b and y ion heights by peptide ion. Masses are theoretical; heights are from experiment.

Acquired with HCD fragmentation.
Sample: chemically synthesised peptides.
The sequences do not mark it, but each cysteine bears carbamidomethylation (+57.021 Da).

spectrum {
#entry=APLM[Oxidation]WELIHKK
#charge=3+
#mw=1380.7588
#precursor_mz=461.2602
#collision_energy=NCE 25
m/e | Abund | assignment
:-: | :-: | :-:
953.557 | 57 | y7
857.423 | 143 | b7
767.477 | 57 | y6
744.339 | 229 | b6
655.868 | 800 | y10²⁺
638.435 | 200 | y5
618.334 | 143 | b10²⁺
607.342 | 1000 | y9²⁺
550.800 | 343 | y8²⁺
525.351 | 229 | y4
477.282 | 114 | y7²⁺
412.267 | 343 | y3
319.721 | 171 | y5²⁺
275.208 | 86 | y2
169.097 | 229 | b2
147.113 | 229 | y1
}

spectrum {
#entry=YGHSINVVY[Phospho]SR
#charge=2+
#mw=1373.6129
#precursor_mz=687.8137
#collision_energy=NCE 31
m/e | Abund | assignment
:-: | :-: | :-:
1017.477 | 1000 | y8
930.444 | 520 | y7
870.447 | 40 | b8
817.360 | 800 | y6
771.378 | 80 | b7
703.317 | 230 | y5
672.310 | 80 | b6
606.282 | 170 | y10²⁺
604.249 | 320 | y4
577.771 | 840 | y9²⁺
558.267 | 100 | b5
505.181 | 200 | y3
445.183 | 240 | b4
358.151 | 550 | b3
262.151 | 60 | y2
175.119 | 90 | y1
}

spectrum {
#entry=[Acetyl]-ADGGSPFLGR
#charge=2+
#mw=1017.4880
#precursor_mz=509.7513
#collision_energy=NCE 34
m/e | Abund | assignment
:-: | :-: | :-:
905.448 | 110 | y9
790.421 | 270 | y8
733.399 | 170 | y7
676.378 | 190 | y6
589.346 | 1000 | y5
492.293 | 180 | y4
430.157 | 40 | b5
345.224 | 140 | y3
343.125 | 190 | b4
295.176 | 300 | y5²⁺
286.103 | 310 | b3
232.140 | 170 | y2
229.082 | 300 | b2
175.119 | 290 | y1
}

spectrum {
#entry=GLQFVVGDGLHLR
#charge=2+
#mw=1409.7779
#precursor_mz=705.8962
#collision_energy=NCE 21
m/e | Abund | assignment
:-: | :-: | :-:
1112.621 | 167 | y10
965.553 | 333 | y9
866.484 | 1000 | y8
767.416 | 833 | y7
644.377 | 333 | b6
620.844 | 333 | y11²⁺
595.367 | 167 | y5
545.308 | 500 | b5
446.240 | 333 | b4
299.171 | 333 | b3
}